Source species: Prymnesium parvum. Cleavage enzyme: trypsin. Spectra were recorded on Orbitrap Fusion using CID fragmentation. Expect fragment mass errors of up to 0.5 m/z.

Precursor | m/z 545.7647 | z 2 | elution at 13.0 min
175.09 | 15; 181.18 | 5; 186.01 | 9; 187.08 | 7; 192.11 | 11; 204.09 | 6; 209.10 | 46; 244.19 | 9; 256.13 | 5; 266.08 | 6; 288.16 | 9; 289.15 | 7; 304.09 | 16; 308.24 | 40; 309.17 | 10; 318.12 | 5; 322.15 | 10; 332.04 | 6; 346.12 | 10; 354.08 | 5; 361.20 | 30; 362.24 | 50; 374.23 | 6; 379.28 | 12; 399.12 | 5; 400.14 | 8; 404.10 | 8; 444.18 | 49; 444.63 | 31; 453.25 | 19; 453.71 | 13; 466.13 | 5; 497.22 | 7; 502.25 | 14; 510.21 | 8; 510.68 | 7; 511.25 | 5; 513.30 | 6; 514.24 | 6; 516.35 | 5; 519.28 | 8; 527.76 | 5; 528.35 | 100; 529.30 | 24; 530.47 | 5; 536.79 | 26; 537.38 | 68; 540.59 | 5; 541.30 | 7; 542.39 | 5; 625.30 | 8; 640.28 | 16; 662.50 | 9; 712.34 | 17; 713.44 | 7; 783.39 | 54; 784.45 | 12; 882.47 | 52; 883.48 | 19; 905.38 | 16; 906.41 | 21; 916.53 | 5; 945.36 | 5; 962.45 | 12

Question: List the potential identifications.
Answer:
  AHVASAYSER, probability 99%

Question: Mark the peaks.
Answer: 175.09 -> y1 | 181.18 -> a2 | 192.11 -> b2-NH3 | 209.10 -> b2 | 304.09 -> y2 | 308.24 -> b3 | 361.20 -> b4-H2O | 374.23 -> y3-NH3 | 379.28 -> b4 | 466.13 -> b5 | 519.28 -> b6-H2O | 536.79 -> precursor-H2O 2+ | 625.30 -> y5 | 712.34 -> y6 | 713.44 -> y6 13C | 783.39 -> y7 | 784.45 -> y7 13C | 882.47 -> y8 | 883.48 -> y8 13C | 916.53 -> b9

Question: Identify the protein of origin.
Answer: Arf-GAP domain-containing protein (AB1Y20_005368, A0AB34J429), residues 278 to 287.